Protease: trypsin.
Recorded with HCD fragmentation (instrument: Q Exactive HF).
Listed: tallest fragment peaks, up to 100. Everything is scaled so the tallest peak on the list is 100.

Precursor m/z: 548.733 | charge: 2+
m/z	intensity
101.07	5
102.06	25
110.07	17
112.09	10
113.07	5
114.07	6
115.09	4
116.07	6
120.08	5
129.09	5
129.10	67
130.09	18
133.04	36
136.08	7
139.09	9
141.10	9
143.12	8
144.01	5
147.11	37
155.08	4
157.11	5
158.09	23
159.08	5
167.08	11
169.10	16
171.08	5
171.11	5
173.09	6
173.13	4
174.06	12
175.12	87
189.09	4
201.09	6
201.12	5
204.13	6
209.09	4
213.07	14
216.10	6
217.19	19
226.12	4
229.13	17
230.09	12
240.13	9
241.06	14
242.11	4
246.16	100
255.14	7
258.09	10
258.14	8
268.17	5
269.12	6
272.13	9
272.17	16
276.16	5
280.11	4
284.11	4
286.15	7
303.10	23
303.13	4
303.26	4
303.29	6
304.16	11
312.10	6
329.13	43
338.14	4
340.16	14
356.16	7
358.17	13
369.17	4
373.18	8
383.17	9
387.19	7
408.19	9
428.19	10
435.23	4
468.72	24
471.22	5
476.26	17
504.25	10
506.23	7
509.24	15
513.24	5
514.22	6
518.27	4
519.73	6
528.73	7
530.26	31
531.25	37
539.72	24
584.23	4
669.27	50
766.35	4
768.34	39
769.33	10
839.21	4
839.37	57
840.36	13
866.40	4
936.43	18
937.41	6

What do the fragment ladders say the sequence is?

At charge 2+, a precursor m/z of 548.733 gives a neutral mass of 1095.451 Da.

y ions in order from the C-terminus, measured from water plus a proton (19.018):
y1 147.11: +128.09 = K
y3 408.19: +261.08 = tentatively C(+57.02) + T, or M(+15.99) + N, order unknown
y4 509.24: +101.05 = T
y5 669.27: +160.03 = C(+57.02)
y6 768.34: +99.07 = V
y7 839.37: +71.03 = A
y8 936.43: +97.06 = P
Difference between MH+ and the last y ion: 160.03 = C(+57.02)

b series read N-terminus first; origin at a proton (1.007):
b2 258.09: +257.08 = tentatively C(+57.02) + P, or E + Q, order unknown
b3 329.13: +71.04 = A
b4 428.19: +99.06 = V

What the steps support is C[Carbamidomethyl]PAVC[Carbamidomethyl]T(261.08 Da)K; they leave the rest open.

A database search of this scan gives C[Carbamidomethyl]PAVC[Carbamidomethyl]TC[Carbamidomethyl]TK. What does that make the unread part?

C[Carbamidomethyl]T accounts for the 261.08 gap (calc. 261.078).
The whole peptide comes to 1095.451 Da, against 1095.451 measured.

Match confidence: 99%
Identified fragments: 129.10 y1-H2O+ | 839.37 y7+ | 669.27 y5+ | 329.13 b3+ | 768.34 y6+ | 147.11 y1+ | 133.04 a1+ | 539.72 precursor-H2O++ | 468.72 y8++ | 936.43 y8+ | 130.09 y1-NH3+ | 509.24 y4+ | 230.09 a2+ | 258.09 b2+ | 428.19 b4+ | 408.19 y3+ | 268.17 PAV internal